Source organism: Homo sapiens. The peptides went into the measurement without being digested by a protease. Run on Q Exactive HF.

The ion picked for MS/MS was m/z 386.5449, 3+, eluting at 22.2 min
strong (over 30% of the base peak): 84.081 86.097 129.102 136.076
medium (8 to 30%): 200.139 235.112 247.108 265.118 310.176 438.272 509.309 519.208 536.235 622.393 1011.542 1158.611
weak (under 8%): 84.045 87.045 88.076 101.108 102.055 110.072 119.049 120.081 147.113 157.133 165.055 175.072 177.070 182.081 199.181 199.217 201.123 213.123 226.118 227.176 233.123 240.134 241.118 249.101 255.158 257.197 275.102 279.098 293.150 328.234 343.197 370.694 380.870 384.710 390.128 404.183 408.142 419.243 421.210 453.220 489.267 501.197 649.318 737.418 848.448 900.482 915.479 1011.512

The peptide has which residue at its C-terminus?
Y = tyrosine.

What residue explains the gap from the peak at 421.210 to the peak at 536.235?
Spacing 115.025 -> aspartate (D), residue mass 115.027.

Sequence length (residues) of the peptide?
It has 9 residues.

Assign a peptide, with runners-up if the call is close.
1. KEYDLAKKY [99%]

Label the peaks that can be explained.
182.08 y(1) | 310.18 y(2) | 438.27 y(3) | 509.31 y(4) | 255.16 y(4)^2+ | 622.39 y(5) | 737.42 y(6) | 900.48 y(7) | 421.21 b(3) | 536.24 b(4) | 649.32 b(5) | 848.45 b(7) | 293.15 y(2)-NH3 | 1011.51 y(8)-H2O | 240.13 b(2)-H2O | 241.12 b(2)-NH3 | 404.18 b(3)-NH3 | 519.21 b(4)-NH3 | 101.11 a(1) | 380.87 precursor-NH3^3+ | 328.23 AKK internal | 390.13 EYD-H2O internal | 408.14 EYD internal | 84.05 Imm-E-H2O | 84.08 Imm-K-NH3 | 86.10 Imm-L/I | 102.06 Imm-E | 136.08 Imm-Y

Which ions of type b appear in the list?
b3, b4, b5 and b7.

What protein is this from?
RANBP2-like and GRIP domain-containing protein 1 (RGPD1, P0DJD0), residues 31 to 39 (shared; other genes: 6).

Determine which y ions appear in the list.
y1, y2, y3, y4, y5, y6 and y7.